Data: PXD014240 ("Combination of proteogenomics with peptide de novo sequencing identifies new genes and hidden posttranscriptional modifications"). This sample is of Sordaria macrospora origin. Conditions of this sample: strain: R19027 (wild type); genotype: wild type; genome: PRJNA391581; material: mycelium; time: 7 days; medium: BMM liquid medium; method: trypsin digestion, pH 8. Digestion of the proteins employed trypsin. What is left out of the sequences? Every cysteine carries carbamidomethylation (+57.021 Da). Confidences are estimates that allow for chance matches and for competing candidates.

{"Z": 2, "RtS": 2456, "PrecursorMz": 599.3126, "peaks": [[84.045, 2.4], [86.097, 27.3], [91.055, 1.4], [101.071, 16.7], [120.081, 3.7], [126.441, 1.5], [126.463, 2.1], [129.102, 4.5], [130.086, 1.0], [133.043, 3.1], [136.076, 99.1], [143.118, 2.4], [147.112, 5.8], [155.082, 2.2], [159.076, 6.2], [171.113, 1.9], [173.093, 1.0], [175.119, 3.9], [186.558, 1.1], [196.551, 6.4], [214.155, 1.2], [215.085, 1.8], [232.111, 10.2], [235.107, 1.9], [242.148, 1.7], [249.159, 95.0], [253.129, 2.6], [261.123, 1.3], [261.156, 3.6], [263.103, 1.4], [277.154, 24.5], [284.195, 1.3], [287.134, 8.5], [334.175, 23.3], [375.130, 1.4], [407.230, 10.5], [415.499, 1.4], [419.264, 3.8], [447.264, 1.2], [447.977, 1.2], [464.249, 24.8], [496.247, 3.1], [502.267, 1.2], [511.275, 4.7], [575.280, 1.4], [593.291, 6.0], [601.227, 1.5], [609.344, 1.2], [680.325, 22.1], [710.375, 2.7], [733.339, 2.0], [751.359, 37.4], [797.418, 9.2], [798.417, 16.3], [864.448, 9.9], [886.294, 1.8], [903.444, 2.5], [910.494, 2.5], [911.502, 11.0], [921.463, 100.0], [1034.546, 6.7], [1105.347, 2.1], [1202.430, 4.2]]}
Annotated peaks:
147.112  y1 +K
407.230  y3 +PY
464.249  y4 +G
593.291  y5 +E
680.325  y6 +S
751.359  y7 +A
864.448  y8 +L
921.463  y9 +G
1034.546  y10 +L
277.154  b2 +YL
334.175  b3 +G
447.264  b4 +L
129.102  y1-H2O
130.086  y1-NH3
575.280  y5-H2O
733.339  y7-H2O
903.444  y9-H2O
249.159  a2
419.264  a4
143.118  int(LG-CO)
155.082  int(GP)
159.076  int(AS)
171.113  int(LG)
242.148  int(GLA)
261.123  int(PY)
284.195  int(LGL)
84.045  immonium E-H2O
86.097  immonium L/I
136.076  immonium Y
Possible identities:
  YLGLASEGPYK (0.99)
Mods: none
Chemical formula: C56H84N12O17
Error: +2.4 ppm
Explained intensity: 79%
Bond coverage: 9 of 10
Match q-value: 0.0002
Species: Sordaria macrospora
Precursor neutral mass: 1196.611 Da
Cleavage: one end was not made by the enzyme
Residues whose order the peaks leave open: P9-Y10